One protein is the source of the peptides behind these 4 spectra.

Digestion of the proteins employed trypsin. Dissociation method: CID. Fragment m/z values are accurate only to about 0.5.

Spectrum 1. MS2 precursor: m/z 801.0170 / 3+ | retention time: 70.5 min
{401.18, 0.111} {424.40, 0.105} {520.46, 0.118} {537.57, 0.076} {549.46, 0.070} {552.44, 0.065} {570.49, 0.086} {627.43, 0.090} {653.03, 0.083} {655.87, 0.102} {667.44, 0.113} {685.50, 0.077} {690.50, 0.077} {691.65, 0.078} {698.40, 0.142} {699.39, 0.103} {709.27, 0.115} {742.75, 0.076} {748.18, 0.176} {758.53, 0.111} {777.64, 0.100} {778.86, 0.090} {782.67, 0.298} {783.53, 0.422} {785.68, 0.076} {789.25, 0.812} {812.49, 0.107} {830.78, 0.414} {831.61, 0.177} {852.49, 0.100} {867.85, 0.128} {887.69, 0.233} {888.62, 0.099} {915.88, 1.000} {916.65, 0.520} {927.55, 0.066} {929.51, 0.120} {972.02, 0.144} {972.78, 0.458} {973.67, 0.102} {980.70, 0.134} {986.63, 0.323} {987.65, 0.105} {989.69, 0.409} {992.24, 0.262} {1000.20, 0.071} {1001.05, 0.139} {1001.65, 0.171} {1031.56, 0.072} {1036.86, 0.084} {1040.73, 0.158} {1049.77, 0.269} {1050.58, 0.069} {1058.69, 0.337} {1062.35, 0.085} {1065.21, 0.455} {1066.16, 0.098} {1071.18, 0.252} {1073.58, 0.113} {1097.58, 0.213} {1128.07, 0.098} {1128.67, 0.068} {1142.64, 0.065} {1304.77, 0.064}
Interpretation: VWDPEANDGLGSSSGFDGWYNK [0.99]
Peak assignments: [(401.18, "b3+"), (424.40, "y3+"), (537.57, "y9++"), (549.46, "b10++"), (627.43, "b5+"), (653.03, "y12++"), (655.87, "b13-H2O++"), (667.44, "y5+"), (698.40, "b6+"), (782.67, "y6+"), (812.49, "b7+"), (852.49, "y16++"), (867.85, "b17++"), (927.55, "b8+"), (929.51, "y7+"), (980.70, "b19-H2O++"), (986.63, "y8+"), (987.65, "y8+ 13C"), (989.69, "b19++"), (1001.05, "y19++"), (1058.69, "y20++"), (1071.18, "b20++"), (1073.58, "y9+"), (1097.58, "b10+"), (1128.07, "b21++"), (1304.77, "y12+")]

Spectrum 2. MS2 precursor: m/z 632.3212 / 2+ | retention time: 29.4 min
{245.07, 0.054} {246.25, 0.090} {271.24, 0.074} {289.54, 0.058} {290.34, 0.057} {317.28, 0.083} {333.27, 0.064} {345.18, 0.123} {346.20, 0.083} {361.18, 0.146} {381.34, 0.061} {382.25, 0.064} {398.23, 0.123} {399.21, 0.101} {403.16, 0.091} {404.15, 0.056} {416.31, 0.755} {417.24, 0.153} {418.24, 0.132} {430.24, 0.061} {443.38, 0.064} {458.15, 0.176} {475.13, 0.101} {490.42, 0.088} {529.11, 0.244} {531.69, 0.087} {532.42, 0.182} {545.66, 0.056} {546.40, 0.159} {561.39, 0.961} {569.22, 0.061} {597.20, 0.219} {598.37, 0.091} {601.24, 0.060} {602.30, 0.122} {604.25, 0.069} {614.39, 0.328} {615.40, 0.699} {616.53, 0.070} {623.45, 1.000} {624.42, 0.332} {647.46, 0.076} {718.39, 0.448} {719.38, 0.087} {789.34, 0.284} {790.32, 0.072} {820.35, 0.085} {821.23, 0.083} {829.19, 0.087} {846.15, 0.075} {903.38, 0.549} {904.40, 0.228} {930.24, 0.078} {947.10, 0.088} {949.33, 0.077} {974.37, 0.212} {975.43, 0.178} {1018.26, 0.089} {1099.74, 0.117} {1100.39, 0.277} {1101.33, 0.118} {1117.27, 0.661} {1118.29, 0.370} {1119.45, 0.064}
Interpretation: AAFANANDATAVK [0.99]
Peak assignments: [(246.25, "y2+"), (317.28, "y3+"), (333.27, "a4+"), (361.18, "b4+"), (418.24, "y4+"), (458.15, "b5-NH3+"), (475.13, "b5+"), (529.11, "b6-NH3+"), (561.39, "y11++"), (604.25, "y6+"), (623.45, "precursor-H2O++"), (718.39, "y7+"), (719.38, "y7+ 13C"), (789.34, "y8+"), (790.32, "y8+ 13C"), (903.38, "y9+"), (904.40, "y9+ 13C"), (974.37, "y10+"), (1100.39, "b12-NH3+"), (1101.33, "b12-NH3+ 13C")]

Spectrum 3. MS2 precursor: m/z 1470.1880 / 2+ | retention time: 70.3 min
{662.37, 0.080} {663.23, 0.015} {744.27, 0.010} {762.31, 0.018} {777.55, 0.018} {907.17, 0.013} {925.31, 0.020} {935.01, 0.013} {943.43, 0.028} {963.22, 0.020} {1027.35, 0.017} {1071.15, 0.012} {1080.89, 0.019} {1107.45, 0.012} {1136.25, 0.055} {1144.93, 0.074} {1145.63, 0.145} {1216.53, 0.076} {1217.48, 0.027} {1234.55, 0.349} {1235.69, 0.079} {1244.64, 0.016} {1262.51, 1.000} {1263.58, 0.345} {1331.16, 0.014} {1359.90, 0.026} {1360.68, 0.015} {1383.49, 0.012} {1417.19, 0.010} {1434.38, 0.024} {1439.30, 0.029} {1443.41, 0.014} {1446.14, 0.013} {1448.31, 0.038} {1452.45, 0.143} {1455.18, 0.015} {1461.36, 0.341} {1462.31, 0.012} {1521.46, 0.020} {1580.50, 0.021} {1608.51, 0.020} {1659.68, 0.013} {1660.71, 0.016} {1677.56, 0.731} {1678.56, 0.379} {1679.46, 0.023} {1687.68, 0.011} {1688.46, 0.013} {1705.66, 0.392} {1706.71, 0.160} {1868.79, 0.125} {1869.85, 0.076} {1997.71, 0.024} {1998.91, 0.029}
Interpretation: GYTLTDEYKYPSSGDPTTWDVLSTSR [0.99]
Peak assignments: [(662.37, "y6+"), (663.23, "y6+ 13C"), (925.31, "b8-H2O+"), (943.43, "b8+"), (963.22, "y8+"), (1144.93, "y20++"), (1216.53, "b10-H2O+"), (1234.55, "b10+"), (1235.69, "b10+ 13C"), (1262.51, "y11+"), (1263.58, "y11+ 13C"), (1434.38, "y13+"), (1461.36, "precursor-H2O++"), (1608.51, "y15+"), (1677.56, "b15+"), (1678.56, "b15+ 13C"), (1705.66, "y16+"), (1706.71, "y16+ 13C"), (1868.79, "y17+"), (1869.85, "y17+ 13C")]

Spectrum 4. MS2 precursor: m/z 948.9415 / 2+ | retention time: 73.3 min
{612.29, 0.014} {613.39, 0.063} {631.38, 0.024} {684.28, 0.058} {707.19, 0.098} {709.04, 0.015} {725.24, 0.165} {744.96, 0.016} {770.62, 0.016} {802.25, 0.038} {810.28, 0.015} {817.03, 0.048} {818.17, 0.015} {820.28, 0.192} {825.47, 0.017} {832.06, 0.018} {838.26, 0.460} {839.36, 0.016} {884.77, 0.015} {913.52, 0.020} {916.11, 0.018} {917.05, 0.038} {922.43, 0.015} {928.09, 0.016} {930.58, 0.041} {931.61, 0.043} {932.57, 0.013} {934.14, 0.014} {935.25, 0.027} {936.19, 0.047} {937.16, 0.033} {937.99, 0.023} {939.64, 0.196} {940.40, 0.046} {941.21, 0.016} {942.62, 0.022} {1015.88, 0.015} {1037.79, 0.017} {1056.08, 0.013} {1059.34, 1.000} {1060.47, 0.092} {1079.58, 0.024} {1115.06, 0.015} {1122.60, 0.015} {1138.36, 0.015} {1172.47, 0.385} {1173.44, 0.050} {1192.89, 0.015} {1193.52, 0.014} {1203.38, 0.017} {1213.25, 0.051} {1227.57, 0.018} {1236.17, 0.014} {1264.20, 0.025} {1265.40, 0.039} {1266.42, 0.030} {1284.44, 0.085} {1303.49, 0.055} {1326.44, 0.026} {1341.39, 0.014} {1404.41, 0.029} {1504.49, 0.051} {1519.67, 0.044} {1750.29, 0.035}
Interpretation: TYLDTMLPDYAGYM(ox)VK [0.99]
Peak assignments: [(684.28, "y6+"), (707.19, "b6-H2O+"), (725.24, "b6+"), (820.28, "b7-H2O+"), (838.26, "b7+"), (839.36, "b7+ 13C"), (935.25, "b8+"), (939.64, "precursor-H2O++"), (1059.34, "y9+"), (1060.47, "y9+ 13C"), (1172.47, "y10+"), (1173.44, "y10+ 13C"), (1284.44, "b11+"), (1303.49, "y11+"), (1404.41, "y12+"), (1504.49, "b13+"), (1519.67, "y13+")]

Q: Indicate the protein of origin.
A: Oligopeptide transport system substrate-binding protein (SAMN02745229_00303, A0A1M5QH46, Butyrivibrio fibrisolvens).

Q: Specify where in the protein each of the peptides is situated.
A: GYTLTDEYKYPSSGDPTTWDVLSTSR (194-219), AAFANANDATAVK (489-501), VWDPEANDGLGSSSGFDGWYNK (598-619), TYLDTMLPDYAGYMVK (723-738).

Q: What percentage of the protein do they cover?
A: The peptides cover 77 of the 743 residues, i.e. 10%.